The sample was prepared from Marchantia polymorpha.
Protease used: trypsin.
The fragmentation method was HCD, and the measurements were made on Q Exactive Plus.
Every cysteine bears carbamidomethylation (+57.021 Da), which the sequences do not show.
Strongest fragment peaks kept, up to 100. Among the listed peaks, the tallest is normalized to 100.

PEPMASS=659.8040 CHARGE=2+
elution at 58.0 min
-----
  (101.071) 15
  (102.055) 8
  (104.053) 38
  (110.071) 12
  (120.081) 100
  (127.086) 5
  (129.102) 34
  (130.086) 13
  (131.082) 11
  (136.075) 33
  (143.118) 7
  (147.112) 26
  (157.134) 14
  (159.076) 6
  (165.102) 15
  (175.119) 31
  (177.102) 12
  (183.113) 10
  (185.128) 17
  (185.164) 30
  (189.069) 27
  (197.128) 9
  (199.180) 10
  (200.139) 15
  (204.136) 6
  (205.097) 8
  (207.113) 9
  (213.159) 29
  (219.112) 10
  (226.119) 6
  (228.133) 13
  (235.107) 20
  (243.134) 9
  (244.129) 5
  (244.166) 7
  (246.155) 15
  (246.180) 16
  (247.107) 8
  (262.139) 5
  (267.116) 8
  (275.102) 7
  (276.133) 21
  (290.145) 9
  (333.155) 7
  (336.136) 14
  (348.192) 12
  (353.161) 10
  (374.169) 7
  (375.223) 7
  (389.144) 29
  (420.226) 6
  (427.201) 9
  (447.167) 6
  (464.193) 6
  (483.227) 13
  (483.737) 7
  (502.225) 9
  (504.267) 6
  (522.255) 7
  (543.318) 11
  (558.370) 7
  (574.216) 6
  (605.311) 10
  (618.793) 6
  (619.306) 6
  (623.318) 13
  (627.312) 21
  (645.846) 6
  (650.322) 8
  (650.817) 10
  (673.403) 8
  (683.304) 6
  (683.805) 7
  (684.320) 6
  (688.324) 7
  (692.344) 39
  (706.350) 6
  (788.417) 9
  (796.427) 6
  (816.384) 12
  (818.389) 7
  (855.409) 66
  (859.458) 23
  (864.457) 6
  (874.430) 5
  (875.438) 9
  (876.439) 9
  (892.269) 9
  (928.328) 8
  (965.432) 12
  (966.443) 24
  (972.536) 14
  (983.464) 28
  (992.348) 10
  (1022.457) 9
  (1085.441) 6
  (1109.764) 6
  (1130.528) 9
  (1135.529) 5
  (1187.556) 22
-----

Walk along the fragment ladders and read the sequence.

The precursor at m/z 659.8040, charge 2+, has a neutral mass of 1317.593 Da.

Here is the y series, read from the C-terminus and starting from water plus a proton (19.018):
y1 147.112: +128.094 = K
y2 246.180: +99.068 = V
y3 375.223: +129.043 = E
y4 504.267: +129.044 = E
y5 605.311: +101.044 = T
y6 692.344: +87.033 = S
y7 855.409: +163.065 = Y
y8 983.464: +128.055 = Q
y9 1130.528: +147.064 = F
y10 1187.556: +57.028 = G
Step from the last y ion to MH+: 131.04 = M

b series, N-terminal end first, starting from the mass of a proton (1.007):
b2 189.069: +188.062 = perhaps G + M, or S + T (order unknown)
b3 336.136: +147.067 = F
b4 464.193: +128.057 = Q

MGFQYSTEEVK, calculated mass 1317.591 Da, is the peptide that was matched.

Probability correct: 99%
Assignments:
imm Q: 101.071
imm E: 102.055
imm M: 104.053
imm F: 120.081
y1-H2O: 129.102
y1-NH3: 130.086
imm Y: 136.075
y1: 147.112
b2: 189.069
y2: 246.180
internal GFQ: 333.155
b3: 336.136
y3: 375.223
b4-NH3: 447.167
b4: 464.193
y8-H2O++: 483.227
y4: 504.267
y5: 605.311
y6: 692.344
y7: 855.409
y8-NH3: 966.443
y8: 983.464
y9: 1130.528
y10: 1187.556